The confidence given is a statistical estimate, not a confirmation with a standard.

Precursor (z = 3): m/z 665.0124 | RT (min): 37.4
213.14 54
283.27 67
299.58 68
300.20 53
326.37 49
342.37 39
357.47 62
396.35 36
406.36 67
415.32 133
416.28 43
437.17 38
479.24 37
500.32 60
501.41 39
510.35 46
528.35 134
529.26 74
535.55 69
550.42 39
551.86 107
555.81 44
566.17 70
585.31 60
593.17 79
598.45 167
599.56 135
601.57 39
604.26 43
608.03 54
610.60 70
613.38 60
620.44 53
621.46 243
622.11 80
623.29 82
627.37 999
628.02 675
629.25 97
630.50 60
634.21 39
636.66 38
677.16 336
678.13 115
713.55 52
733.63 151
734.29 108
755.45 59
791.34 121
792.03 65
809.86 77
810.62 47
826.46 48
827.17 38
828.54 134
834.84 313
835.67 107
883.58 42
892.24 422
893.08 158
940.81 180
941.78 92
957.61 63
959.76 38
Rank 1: IPDSDIPANIEDDPVKVR - very strong
Theoretical neutral mass: 1992.0164 Da | Share of listed intensity explained: 44% | Bond coverage: 9 of 17 | Source protein: Protein INO2 (INO2, P26798) | Residues: 220-237 | Taxon: Saccharomyces cerevisiae | Neutral mass: 1992.015 Da | Order not fixed by the main ion series: S4-D5, P7-I10, P14-R18
Peak labels: 326.37 = b3, 528.35 = b5, 598.45 = y5, 623.29 = b6-H2O, 627.37 = y17 3+, 677.16 = y12 2+, 713.55 = y6, 733.63 = y13 2+, 791.34 = y14 2+ or b8-H2O, 828.54 = y7, 834.84 = y15 2+, 892.24 = y16 2+, 940.81 = y17 2+, 957.61 = y8

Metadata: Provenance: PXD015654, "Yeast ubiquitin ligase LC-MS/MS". Source species: Saccharomyces cerevisiae. The study screens for substrates of the yeast ubiquitin ligase Hrt3 (F-box subunit of the SCF complex) by combining SILAC quantitative proteomics with Hrt3 overexpression and knockout. Light- and heavy-labelled cultures are mixed, and ubiquitin conjugates or total lysates are separated by SDS-PAGE into gel slices for LC-MS/MS. The protein sample was treated with trypsin for digestion. Acquired on LTQ Orbitrap Velos with CID. MS2 resolution: low (0.5 m/z tolerance).